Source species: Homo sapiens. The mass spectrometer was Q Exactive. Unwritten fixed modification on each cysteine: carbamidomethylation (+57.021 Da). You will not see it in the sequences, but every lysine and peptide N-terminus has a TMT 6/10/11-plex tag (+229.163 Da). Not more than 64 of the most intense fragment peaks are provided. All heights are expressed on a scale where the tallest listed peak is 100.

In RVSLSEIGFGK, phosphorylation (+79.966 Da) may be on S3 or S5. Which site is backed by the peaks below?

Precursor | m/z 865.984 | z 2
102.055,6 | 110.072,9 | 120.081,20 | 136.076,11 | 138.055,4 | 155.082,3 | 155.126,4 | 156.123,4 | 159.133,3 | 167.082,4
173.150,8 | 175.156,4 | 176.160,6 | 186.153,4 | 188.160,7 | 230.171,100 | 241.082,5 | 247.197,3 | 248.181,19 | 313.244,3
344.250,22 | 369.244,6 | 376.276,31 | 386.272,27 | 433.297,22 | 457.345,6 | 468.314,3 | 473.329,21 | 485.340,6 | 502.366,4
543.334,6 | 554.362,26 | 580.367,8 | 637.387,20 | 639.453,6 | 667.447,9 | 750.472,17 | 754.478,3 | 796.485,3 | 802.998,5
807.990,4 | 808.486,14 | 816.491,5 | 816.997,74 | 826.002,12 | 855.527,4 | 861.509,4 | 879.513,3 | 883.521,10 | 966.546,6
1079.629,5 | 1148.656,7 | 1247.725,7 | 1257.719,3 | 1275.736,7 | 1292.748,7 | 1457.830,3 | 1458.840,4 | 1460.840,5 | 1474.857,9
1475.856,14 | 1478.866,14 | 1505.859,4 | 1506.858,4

Putting the modification on S3 matches y7 at 966.546 and y8 at 1079.629; putting it on S5 does not. The answer is S3, corresponding to RVS[Phospho]LSEIGFGK.

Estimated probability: 98%
Peak identities: E immonium at 102.06, F immonium at 120.08, cleaved tag at 230.17, y1 at 376.28, b1 at 386.27, y2 at 433.30, a2 at 457.35, b2-17 at 468.31, b2 at 485.34, b3-98 at 554.36, y3 at 580.37, y4 at 637.39, b4-98 at 667.45, y5 at 750.47, b5-98 at 754.48, precursor-98^2 at 817.00, y6-18 at 861.51, y6 at 879.51, b6-98 at 883.52, y7 at 966.55, y8 at 1079.63, y9-98 at 1148.66, y10-98 at 1247.73, b10-98 at 1257.72